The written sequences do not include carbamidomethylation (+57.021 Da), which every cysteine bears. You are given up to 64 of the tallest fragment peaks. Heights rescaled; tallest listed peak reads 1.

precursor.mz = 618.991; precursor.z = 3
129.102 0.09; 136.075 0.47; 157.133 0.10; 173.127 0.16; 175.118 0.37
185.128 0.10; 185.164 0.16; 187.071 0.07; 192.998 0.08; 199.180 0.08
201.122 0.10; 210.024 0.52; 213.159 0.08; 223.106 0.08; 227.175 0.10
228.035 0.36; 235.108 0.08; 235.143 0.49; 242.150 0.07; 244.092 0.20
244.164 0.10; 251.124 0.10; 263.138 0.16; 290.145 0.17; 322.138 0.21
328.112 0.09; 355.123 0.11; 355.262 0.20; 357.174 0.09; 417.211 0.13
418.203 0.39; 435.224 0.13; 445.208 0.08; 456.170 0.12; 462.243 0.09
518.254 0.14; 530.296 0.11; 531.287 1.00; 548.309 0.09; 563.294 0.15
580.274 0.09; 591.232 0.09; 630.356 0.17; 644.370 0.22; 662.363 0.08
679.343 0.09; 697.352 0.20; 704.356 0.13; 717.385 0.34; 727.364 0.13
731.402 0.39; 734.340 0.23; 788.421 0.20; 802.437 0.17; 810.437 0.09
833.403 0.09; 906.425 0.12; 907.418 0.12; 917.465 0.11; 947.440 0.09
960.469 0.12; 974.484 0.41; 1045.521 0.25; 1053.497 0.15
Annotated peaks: none
Peptide: unassigned

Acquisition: Conditions of this sample: organism: Synechococcus; treatment: cyanophage infection. The digest was prepared with trypsin. Instrument: Q Exactive; fragmentation: HCD.